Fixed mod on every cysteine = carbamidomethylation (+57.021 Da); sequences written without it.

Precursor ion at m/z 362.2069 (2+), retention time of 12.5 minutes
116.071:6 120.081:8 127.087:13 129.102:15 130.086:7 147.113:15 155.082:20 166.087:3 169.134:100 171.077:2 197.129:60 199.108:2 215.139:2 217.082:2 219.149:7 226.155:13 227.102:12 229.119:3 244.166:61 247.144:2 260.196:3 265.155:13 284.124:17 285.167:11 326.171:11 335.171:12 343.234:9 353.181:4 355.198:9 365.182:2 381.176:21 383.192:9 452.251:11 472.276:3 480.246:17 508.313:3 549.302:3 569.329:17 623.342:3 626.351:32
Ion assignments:
y1: 147.113
y2: 244.166
y3: 343.234
y4: 472.276
y5: 569.329
y5^2: 285.167
y6: 626.351
b2: 155.082
b4: 381.176
b5: 480.246
y1-H2O: 129.102
y1-NH3: 130.086
y2-H2O: 226.155
a2: 127.087
a4: 353.181
a5: 452.251
int(VP-CO): 169.134
int(VP): 197.129
int(PE-CO): 199.108
int(PE): 227.102
int(EV): 229.119
int(GPE): 284.124
int(PEV): 326.171
int(GPEV): 383.192
Top hit: PGPEVPK (0.99)
Modified residues: none | Intensity explained: 86% | Protein: 6-phosphogluconate dehydrogenase, decarboxylating 1 (GND1, P38720) | Taxon: Saccharomyces cerevisiae | Measured neutral mass: 722.399 Da | Termini: one end was not made by the enzyme

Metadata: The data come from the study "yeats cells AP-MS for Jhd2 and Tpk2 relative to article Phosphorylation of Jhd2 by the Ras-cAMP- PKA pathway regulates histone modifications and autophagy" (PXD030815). The sample comes from Saccharomyces cerevisiae. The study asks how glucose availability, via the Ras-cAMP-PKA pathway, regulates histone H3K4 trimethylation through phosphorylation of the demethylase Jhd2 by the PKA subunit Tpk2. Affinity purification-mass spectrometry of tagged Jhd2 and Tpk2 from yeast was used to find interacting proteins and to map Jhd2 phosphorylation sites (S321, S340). Sample conditions: material: affinity-purified protein complexes from cell lysate; medium: YPD rich medium; time: grown to OD600 1.0; extract: anti-FLAG or IgG bead affinity purification, on-bead trypsin digest. The digest was prepared with trypsin. Data were collected with HCD fragmentation on Q Exactive HF.